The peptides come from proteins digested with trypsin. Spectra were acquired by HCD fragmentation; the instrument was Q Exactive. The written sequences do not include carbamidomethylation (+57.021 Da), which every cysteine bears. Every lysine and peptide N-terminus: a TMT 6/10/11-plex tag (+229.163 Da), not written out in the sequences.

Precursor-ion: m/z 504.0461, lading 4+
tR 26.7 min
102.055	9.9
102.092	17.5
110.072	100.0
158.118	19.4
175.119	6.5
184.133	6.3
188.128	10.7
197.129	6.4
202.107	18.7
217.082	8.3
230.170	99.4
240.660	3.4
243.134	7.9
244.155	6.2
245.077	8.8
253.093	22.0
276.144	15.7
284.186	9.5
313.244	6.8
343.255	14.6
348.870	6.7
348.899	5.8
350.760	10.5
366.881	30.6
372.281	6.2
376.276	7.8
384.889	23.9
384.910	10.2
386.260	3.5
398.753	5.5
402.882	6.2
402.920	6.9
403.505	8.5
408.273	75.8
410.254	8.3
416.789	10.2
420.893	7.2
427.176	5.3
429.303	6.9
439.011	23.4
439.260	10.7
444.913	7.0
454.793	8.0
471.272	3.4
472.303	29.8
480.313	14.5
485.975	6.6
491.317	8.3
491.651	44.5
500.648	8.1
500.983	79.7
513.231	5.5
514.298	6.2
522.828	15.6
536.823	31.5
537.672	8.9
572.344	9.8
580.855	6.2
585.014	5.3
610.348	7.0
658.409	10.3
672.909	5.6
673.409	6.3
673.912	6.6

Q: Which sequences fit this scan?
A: LKDQEAKHDEL - very strong

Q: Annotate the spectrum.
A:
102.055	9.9 immonium E
102.092	17.5 ?
110.072	100.0 immonium H
158.118	19.4 ?
175.119	6.5 ?
184.133	6.3 ?
188.128	10.7 ?
197.129	6.4 ?
202.107	18.7 ?
217.082	8.3 ?
230.170	99.4 tag ion
240.660	3.4 ?
243.134	7.9 y2-H2O+
244.155	6.2 ?
245.077	8.8 ?
253.093	22.0 ?
276.144	15.7 ?
284.186	9.5 ?
313.244	6.8 ?
343.255	14.6 b1+
348.870	6.7 ?
348.899	5.8 ?
350.760	10.5 b2++
366.881	30.6 ?
372.281	6.2 ?
376.276	7.8 ?
384.889	23.9 ?
384.910	10.2 ?
386.260	3.5 ?
398.753	5.5 ?
402.882	6.2 ?
402.920	6.9 ?
403.505	8.5 ?
408.273	75.8 b3++
410.254	8.3 ?
416.789	10.2 ?
420.893	7.2 ?
427.176	5.3 ?
429.303	6.9 ?
439.011	23.4 ?
439.260	10.7 ?
444.913	7.0 ?
454.793	8.0 ?
471.272	3.4 ?
472.303	29.8 b4++
480.313	14.5 ?
485.975	6.6 ?
491.317	8.3 ?
491.651	44.5 ?
500.648	8.1 ?
500.983	79.7 b7+++
513.231	5.5 y4+
514.298	6.2 ?
522.828	15.6 ?
536.823	31.5 b5++
537.672	8.9 ?
572.344	9.8 b6++
580.855	6.2 ?
585.014	5.3 b9+++
610.348	7.0 internal KHD
658.409	10.3 ?
672.909	5.6 ?
673.409	6.3 ?
673.912	6.6 ?

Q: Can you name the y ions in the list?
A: y4.

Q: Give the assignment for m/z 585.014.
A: The peak at m/z 585.014 comes from b9+++, that is, the first 9 residues (LKDQEAKHD), charge 3+.